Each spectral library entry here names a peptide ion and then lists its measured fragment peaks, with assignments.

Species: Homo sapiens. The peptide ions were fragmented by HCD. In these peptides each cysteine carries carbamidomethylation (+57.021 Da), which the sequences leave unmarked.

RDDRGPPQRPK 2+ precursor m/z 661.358
110.071 Th / 106
112.050 Th / 37
112.087 Th / 21 Imm-R-NH3
115.087 Th / 27
129.102 Th / 88 y1-H2O
147.112 Th / 12 y1
152.057 Th / 21
157.108 Th / 29
174.135 Th / 24
175.119 Th / 36
213.086 Th / 11
226.155 Th / 11 y2-H2O
244.166 Th / 23 y2
252.109 Th / 49
255.109 Th / 21 b2-NH3
271.151 Th / 256
272.134 Th / 389 b2
287.172 Th / 10
289.161 Th / 38
301.114 Th / 11
315.176 Th / 11
339.175 Th / 12
347.183 Th / 11
369.150 Th / 44 b3-H2O
387.161 Th / 226 b3
388.158 Th / 37
461.743 Th / 24
468.281 Th / 22 y8++
501.243 Th / 25
509.759 Th / 31
510.252 Th / 21
518.765 Th / 51
519.266 Th / 54
521.768 Th / 20
522.256 Th / 12
525.793 Th / 94 y9++
530.769 Th / 46 b9-H2O++
539.778 Th / 99 b9++
543.263 Th / 21 b4
560.721 Th / 11
566.291 Th / 11
567.296 Th / 11
570.781 Th / 10
574.797 Th / 41 y10-NH3++
579.299 Th / 72 b10-H2O++
579.797 Th / 86 b10-NH3++
583.313 Th / 59 y10++
588.303 Th / 74 b10++
588.800 Th / 113
597.311 Th / 121
600.290 Th / 10 b5
601.295 Th / 21
608.779 Th / 12
609.297 Th / 20
609.797 Th / 27
610.299 Th / 77
614.322 Th / 17
622.336 Th / 57
627.804 Th / 12
628.307 Th / 36
631.341 Th / 130
634.341 Th / 11
634.835 Th / 75
635.332 Th / 91
640.345 Th / 168
643.346 Th / 832
645.330 Th / 24
652.351 Th / 730 prec-H2O++
652.849 Th / 999 prec-NH3++
722.428 Th / 30 y6
779.451 Th / 66 y7
800.399 Th / 29
887.426 Th / 53
904.444 Th / 27 b8-H2O
905.443 Th / 29 b8-H2O M+1
918.524 Th / 24 y8-NH3
931.453 Th / 37
935.552 Th / 151 y8
958.460 Th / 20
1015.541 Th / 115
1032.567 Th / 32 y9-H2O
1033.558 Th / 74 y9-NH3
1050.577 Th / 136 y9
1130.564 Th / 11
Confidence in the match: very strong, 99%

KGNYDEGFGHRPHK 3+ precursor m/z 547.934
101.107 Th / 81 a1
102.055 Th / 59 Imm-E
110.071 Th / 179 Imm-H
115.086 Th / 30
120.081 Th / 343 Imm-F
127.086 Th / 30
129.102 Th / 999 y1-H2O
130.086 Th / 171 y1-NH3
136.075 Th / 169 Imm-Y
141.102 Th / 104
143.117 Th / 30
145.097 Th / 29
147.112 Th / 169 y1
157.133 Th / 528
166.061 Th / 28
169.096 Th / 76 b2-NH3
172.071 Th / 87 internal GN
173.092 Th / 48
175.119 Th / 68
185.128 Th / 358
198.087 Th / 40
204.133 Th / 30
207.125 Th / 40 internal PH-CO
216.097 Th / 57
235.118 Th / 134 internal PH
244.164 Th / 28
250.118 Th / 36
253.130 Th / 39
255.144 Th / 52
256.166 Th / 45
283.139 Th / 67 b3-NH3
284.170 Th / 31 y2
290.113 Th / 40
294.163 Th / 30
303.202 Th / 50
329.183 Th / 37 y5-NH3++
337.695 Th / 39 y5++
344.192 Th / 31
357.202 Th / 30
363.214 Th / 55 y3-H2O
366.206 Th / 51 y6++
366.702 Th / 29
381.225 Th / 111 y3
416.211 Th / 28
442.231 Th / 40
459.242 Th / 31
463.229 Th / 32 b4
467.294 Th / 31
468.252 Th / 40 y8++
468.746 Th / 28
484.323 Th / 173
503.244 Th / 53
513.268 Th / 48
519.313 Th / 29 y4-H2O
523.766 Th / 100 y9-H2O++
529.299 Th / 35
532.772 Th / 94 y9++
536.255 Th / 45
536.588 Th / 64
537.324 Th / 84 y4
541.927 Th / 59 prec-H2O+++
542.261 Th / 157 prec-NH3+++
546.281 Th / 64
561.232 Th / 42 b5-NH3
578.255 Th / 92 b5
590.283 Th / 56 y10++
603.310 Th / 56
662.809 Th / 38 y11-H2O++
671.816 Th / 56 y11++
674.385 Th / 82 y5
675.321 Th / 28
684.306 Th / 38
684.796 Th / 41
689.307 Th / 27
693.301 Th / 72
713.389 Th / 35
714.378 Th / 30 y6-NH3
720.329 Th / 43 y12-NH3++
725.824 Th / 28
728.837 Th / 35 y12++
731.406 Th / 197 y6
733.387 Th / 31
734.338 Th / 45
739.826 Th / 29 b13-NH3++
740.333 Th / 43 b13-NH3++ M+1
748.345 Th / 135 b13++
748.842 Th / 172 y13-NH3++
757.348 Th / 327 y13++
764.318 Th / 61 b7
786.406 Th / 36
803.426 Th / 71
807.393 Th / 35
831.427 Th / 32
878.473 Th / 45 y7
918.450 Th / 44
928.483 Th / 60
935.494 Th / 82 y8
1064.522 Th / 35
1133.466 Th / 33
1179.551 Th / 34 y10
Confidence in the match: very strong, 99%

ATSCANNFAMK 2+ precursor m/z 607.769
183.113 Th / 50
186.124 Th / 70
187.107 Th / 46
189.086 Th / 43 internal TS
196.145 Th / 58
197.128 Th / 165
200.141 Th / 37
204.138 Th / 33
206.100 Th / 50
211.517 Th / 34
213.032 Th / 46
214.120 Th / 41
214.155 Th / 88
224.139 Th / 45
228.098 Th / 52
228.135 Th / 52
242.113 Th / 80 b3-H2O
248.070 Th / 76 internal SC
251.120 Th / 99
251.142 Th / 49
251.842 Th / 34
259.145 Th / 39
274.188 Th / 327
278.154 Th / 247 y2
279.114 Th / 53
349.191 Th / 178 y3
352.197 Th / 54
353.180 Th / 250
376.164 Th / 60 internal NNF
416.262 Th / 46
419.197 Th / 49
435.808 Th / 46
478.210 Th / 73 y8++
489.205 Th / 44
496.260 Th / 157 y4
518.254 Th / 75
535.284 Th / 76
541.223 Th / 61
559.313 Th / 48
599.302 Th / 83
610.303 Th / 178 y5
614.303 Th / 40
647.376 Th / 67
650.314 Th / 84
676.336 Th / 76
724.346 Th / 577 y6
747.323 Th / 329
750.367 Th / 46
778.357 Th / 69 y7-NH3
795.379 Th / 999 y7
808.379 Th / 325
846.403 Th / 181
919.403 Th / 95
924.410 Th / 64
936.441 Th / 48
937.420 Th / 300
955.412 Th / 390 y8
957.434 Th / 72
974.460 Th / 358
1002.444 Th / 171
1025.411 Th / 78 y9-NH3
1042.444 Th / 746 y9
1084.504 Th / 85
1244.642 Th / 68
Confidence in the match: very strong, 99%

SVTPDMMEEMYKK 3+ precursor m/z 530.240
102.056 Th / 59 Imm-E
104.053 Th / 120 Imm-M
110.072 Th / 70
114.092 Th / 65
120.081 Th / 200
129.093 Th / 11
129.103 Th / 305 y1-H2O
130.087 Th / 91 y1-NH3
136.076 Th / 147 Imm-Y
143.118 Th / 154
147.113 Th / 174 y1
155.082 Th / 12
157.134 Th / 27
159.113 Th / 999 a2
169.134 Th / 330
171.113 Th / 148 internal TP-CO
173.093 Th / 20
173.129 Th / 139 internal VT-CO
175.091 Th / 19
175.120 Th / 11
176.108 Th / 12
178.105 Th / 12
185.092 Th / 50 internal PD-CO
185.165 Th / 27
187.073 Th / 12
187.108 Th / 322 b2
197.129 Th / 20
199.108 Th / 47 internal TP
199.181 Th / 23
201.087 Th / 24
201.124 Th / 67 internal VT
203.103 Th / 31
213.088 Th / 174 internal PD
213.160 Th / 22
215.140 Th / 25
217.137 Th / 360
219.081 Th / 20
221.128 Th / 21
228.135 Th / 25
231.098 Th / 28
242.150 Th / 23
244.131 Th / 12
245.133 Th / 118
249.124 Th / 19
258.145 Th / 22
260.197 Th / 78
261.092 Th / 23 internal ME
261.158 Th / 11
275.207 Th / 68 y2
288.157 Th / 53 b3
292.167 Th / 52 internal YK
296.124 Th / 24 internal TPD-H2O
314.136 Th / 73 internal TPD
314.169 Th / 14
316.169 Th / 22
331.198 Th / 19
344.128 Th / 60 internal PDM
357.179 Th / 23
375.224 Th / 32
388.258 Th / 12
390.133 Th / 22 internal MEE
438.272 Th / 45 y3
445.176 Th / 25 internal TPDM
474.249 Th / 11
503.284 Th / 47
533.243 Th / 25
545.242 Th / 22 y8++
552.280 Th / 25 y4-NH3
557.259 Th / 33
569.317 Th / 55 y4
576.214 Th / 18
602.756 Th / 38 y9++
604.216 Th / 11 internal PDMME
613.267 Th / 28 b6-H2O
616.369 Th / 79
635.849 Th / 22
651.283 Th / 205 y10++
692.801 Th / 28 y11-H2O++
695.419 Th / 24
698.358 Th / 69 y5
701.807 Th / 143 y11++
705.259 Th / 11
719.359 Th / 54
727.399 Th / 23
733.246 Th / 20
745.412 Th / 81
749.389 Th / 23
757.408 Th / 11
794.491 Th / 19
809.392 Th / 26 y6-H2O
816.447 Th / 507
827.397 Th / 110 y6
834.298 Th / 21
859.470 Th / 45
889.466 Th / 61
947.489 Th / 127
958.440 Th / 98 y7
960.432 Th / 12
1089.480 Th / 75 y8
1204.503 Th / 115 y9
Confidence in the match: very strong, 99%

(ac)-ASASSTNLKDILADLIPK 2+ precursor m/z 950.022
119.458 Th / 14
129.102 Th / 46 y1-H2O
147.112 Th / 62 y1
183.076 Th / 23 b2-H2O
187.068 Th / 11
199.149 Th / 11
201.087 Th / 19 b2
226.153 Th / 76 y2-H2O
244.164 Th / 999 y2
254.111 Th / 21 b3-H2O
272.122 Th / 33 b3
300.154 Th / 44 internal LAD
341.145 Th / 12 b4-H2O
357.248 Th / 48 y3
359.154 Th / 36 b4
428.176 Th / 25 b5-H2O
452.704 Th / 11
470.332 Th / 32 y4
511.216 Th / 11
513.076 Th / 11
529.221 Th / 21 b6-H2O
551.788 Th / 13
565.782 Th / 23 b11++
622.329 Th / 33 b12++
641.339 Th / 19
643.262 Th / 26 b7-H2O
651.530 Th / 10
656.401 Th / 14 y6
657.844 Th / 36 b13++
659.339 Th / 10
661.289 Th / 14 b7
676.912 Th / 13 y12++
706.354 Th / 19 b14-H2O++
715.360 Th / 131 b14++
727.425 Th / 13 y13++
769.450 Th / 35
770.944 Th / 15 y14++
771.458 Th / 12
774.360 Th / 77 b8
814.463 Th / 30 y15++
849.978 Th / 16 y16++
882.530 Th / 70
883.472 Th / 14
931.995 Th / 12
941.013 Th / 158 prec-H2O++
984.526 Th / 15
995.613 Th / 18
997.591 Th / 45 y9
999.448 Th / 12
1017.479 Th / 60 b10
1018.469 Th / 11
1071.545 Th / 23
1078.430 Th / 10
1102.588 Th / 12
1109.658 Th / 11
1112.532 Th / 16 b11-H2O
1125.691 Th / 47 y10
1126.669 Th / 15
1130.566 Th / 93 b11
1184.638 Th / 12
1238.752 Th / 25 y11
1243.643 Th / 46 b12
1314.691 Th / 31 b13
1352.823 Th / 21 y12
1411.705 Th / 31 b14-H2O
1429.709 Th / 181 b14
1453.848 Th / 16 y13
1514.777 Th / 13
1524.784 Th / 44 b15-H2O
1540.855 Th / 21
1542.792 Th / 124 b15
1627.893 Th / 30 y15
1628.869 Th / 12
1637.863 Th / 37 b16-H2O
1638.844 Th / 31 b16-NH3
1655.876 Th / 177 b16
Confidence in the match: very strong, 99%